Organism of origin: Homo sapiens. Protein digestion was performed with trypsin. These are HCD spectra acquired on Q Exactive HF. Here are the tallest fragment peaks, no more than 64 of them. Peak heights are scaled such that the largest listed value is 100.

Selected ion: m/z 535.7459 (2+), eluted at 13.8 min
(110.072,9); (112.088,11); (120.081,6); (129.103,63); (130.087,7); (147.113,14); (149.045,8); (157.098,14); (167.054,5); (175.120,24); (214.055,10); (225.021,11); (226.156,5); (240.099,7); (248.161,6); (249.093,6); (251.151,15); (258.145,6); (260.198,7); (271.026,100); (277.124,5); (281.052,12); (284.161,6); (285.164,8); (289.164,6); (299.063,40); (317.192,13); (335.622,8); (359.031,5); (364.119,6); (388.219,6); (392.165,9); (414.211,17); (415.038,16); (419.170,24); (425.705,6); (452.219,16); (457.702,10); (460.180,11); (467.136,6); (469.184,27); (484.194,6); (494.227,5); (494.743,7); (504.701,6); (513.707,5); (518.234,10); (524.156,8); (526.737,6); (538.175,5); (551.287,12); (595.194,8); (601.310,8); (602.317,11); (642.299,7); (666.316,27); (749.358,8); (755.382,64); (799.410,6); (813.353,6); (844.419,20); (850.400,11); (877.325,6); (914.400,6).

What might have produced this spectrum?
GVTM[Oxidation]DVGM[Oxidation]TK (prob. 0.99)

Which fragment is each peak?
129.10 a2 | 130.09 y1-NH3 | 147.11 y1 | 157.10 b2 | 248.16 y2 | 258.15 b3 | 364.12 TM[Oxidation]D internal | 388.22 y4-CH4SO | 425.71 y8-CH4SO 2+ | 452.22 y4 | 457.70 y8 2+ | 551.29 y5 | 602.32 y6-CH4SO | 666.32 y6 | 813.35 y7 | 850.40 y8-CH4SO | 914.40 y8

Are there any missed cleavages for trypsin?
None present.

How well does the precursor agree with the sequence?
Compared with the calculated m/z (535.7465), the error amounts to -1.1 ppm.

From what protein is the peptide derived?
HBS1-like protein (HBS1L, Q9Y450), residues 323 to 332.